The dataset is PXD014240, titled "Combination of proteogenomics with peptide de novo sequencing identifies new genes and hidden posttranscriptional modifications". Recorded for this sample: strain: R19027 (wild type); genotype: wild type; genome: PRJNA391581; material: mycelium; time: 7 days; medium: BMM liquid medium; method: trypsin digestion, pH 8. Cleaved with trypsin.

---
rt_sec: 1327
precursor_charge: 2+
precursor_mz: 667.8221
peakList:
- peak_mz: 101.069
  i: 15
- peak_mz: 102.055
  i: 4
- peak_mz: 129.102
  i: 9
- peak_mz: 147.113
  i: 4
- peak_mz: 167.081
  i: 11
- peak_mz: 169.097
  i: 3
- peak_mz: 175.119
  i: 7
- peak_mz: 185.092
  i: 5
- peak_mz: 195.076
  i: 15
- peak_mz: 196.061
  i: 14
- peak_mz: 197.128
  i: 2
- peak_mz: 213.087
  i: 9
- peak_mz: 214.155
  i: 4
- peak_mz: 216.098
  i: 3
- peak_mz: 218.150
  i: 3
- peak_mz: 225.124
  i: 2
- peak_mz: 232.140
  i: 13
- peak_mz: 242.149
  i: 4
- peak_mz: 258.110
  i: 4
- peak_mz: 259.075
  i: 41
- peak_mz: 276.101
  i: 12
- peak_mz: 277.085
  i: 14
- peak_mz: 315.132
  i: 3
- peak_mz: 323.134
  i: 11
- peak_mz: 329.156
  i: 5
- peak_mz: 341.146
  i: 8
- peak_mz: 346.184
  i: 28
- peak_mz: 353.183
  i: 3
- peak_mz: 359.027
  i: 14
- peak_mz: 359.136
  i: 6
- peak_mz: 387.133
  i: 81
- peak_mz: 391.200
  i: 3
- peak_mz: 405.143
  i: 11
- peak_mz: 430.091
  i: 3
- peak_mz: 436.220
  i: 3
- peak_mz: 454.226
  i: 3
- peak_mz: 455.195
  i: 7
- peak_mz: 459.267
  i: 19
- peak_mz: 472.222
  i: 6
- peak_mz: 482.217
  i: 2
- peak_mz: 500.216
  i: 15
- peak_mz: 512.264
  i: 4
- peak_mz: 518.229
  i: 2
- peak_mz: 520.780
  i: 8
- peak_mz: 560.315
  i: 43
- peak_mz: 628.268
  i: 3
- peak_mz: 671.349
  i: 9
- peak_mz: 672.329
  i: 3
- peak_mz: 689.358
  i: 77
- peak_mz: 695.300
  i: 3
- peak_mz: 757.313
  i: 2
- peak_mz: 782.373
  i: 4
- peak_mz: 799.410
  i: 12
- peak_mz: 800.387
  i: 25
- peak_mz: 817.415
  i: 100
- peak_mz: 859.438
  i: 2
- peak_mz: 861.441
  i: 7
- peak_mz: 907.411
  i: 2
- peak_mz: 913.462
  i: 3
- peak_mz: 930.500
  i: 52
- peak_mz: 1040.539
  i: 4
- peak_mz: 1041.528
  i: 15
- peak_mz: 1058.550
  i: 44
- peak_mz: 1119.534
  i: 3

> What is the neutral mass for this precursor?
The neutral mass is 1333.630 Da, from (m/z − 1.00728) × 2.

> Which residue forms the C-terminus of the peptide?
Arginine, i.e. R.

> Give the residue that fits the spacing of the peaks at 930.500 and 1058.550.
A gap of 128.050 fits glutamine (Q), residue mass 128.059.

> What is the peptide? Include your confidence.
EM(+15.99)QLQETINGR
Probability: 99%

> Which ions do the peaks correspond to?
| m/z | ion |
|---|---|
| 175.119 | y1 |
| 232.140 | y2 |
| 346.184 | y3 |
| 459.267 | y4 |
| 560.315 | y5 |
| 689.358 | y6 |
| 817.415 | y7 |
| 930.500 | y8 |
| 1058.550 | y9 |
| 277.085 | b2 |
| 405.143 | b3 |
| 518.229 | b4 |
| 329.156 | y3-NH3 |
| 671.349 | y6-H2O |
| 672.329 | y6-NH3 |
| 799.410 | y7-H2O |
| 800.387 | y7-NH3 |
| 1040.539 | y9-H2O |
| 1041.528 | y9-NH3 |
| 520.780 | y9-H2O^2 |
| 213.087 | b2-CH4SO |
| 259.075 | b2-H2O |
| 341.146 | b3-CH4SO |
| 387.133 | b3-H2O |
| 454.226 | b4-CH4SO |
| 500.216 | b4-H2O |
| 757.313 | b6-H2O |
| 102.055 | a1 |
| 214.155 | int. QL-CO |
| 242.149 | int. QL |
| 258.110 | int. QE |
| 276.101 | int. M(+15.99)Q |